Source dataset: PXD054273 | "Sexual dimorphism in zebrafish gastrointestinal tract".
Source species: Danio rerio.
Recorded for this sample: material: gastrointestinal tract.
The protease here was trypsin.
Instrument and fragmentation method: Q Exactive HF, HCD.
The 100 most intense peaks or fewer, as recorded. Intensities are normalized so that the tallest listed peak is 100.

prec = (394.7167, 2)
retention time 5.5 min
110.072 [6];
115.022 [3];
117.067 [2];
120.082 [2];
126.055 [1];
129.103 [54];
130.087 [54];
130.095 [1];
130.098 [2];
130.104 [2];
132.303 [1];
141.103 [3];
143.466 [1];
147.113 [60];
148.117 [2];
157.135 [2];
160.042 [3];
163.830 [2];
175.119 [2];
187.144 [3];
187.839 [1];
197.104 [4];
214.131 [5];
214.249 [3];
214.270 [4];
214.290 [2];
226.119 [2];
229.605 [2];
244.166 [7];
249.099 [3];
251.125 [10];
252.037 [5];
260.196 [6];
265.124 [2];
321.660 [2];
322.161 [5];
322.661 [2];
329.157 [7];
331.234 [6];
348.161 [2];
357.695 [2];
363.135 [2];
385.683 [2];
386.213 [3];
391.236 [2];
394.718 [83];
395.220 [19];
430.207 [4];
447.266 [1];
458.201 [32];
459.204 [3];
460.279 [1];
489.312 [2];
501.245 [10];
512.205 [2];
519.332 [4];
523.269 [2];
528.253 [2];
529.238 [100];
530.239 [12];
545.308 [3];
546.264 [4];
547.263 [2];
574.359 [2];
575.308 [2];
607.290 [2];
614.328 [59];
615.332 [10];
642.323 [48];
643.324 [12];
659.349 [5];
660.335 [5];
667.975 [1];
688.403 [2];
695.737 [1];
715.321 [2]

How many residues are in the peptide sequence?
The peptide is 7 residues long.

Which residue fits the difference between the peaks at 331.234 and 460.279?
The residue matching the gap of 129.045 is glutamate (E), residue mass 129.043.

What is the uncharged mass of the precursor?
787.419 Da. Working: subtract the proton mass 1.00728 from the m/z, then multiply by 2.

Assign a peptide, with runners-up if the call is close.
GRDEAIK
Probability correct: 0.95
Next best: none

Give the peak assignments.
b_5 529.238; prec++ 394.718; y_1 147.113; a_6 614.328; y_1-NH3 130.087; y_1-H2O 129.103; b_6 642.323; b_4 458.201; prec++ 13C 395.220; b_6 13C 643.324; b_5 13C 530.239; a_5 501.245; a_6 13C 615.332; b_3 329.157; y_2 260.196; y_3 331.234; b_2 214.131; b_2-NH3 197.104; a_4 430.207; b_4 13C 459.204; y_5 575.308; y_1 13C 148.117; y_6-NH3++ 357.695; b_5-NH3 512.205; b_5++ 265.124; b_6++ 321.660; b_4++ 229.605; y_4 460.279

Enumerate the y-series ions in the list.
y1, y2, y3, y4 and y5.

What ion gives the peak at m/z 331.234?
The peak at m/z 331.234 is the ion y_3, which here means the last 3 residues (AIK), charge 1+.

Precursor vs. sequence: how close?
The m/z should be 394.7167 in theory, so the error is 0.0 ppm.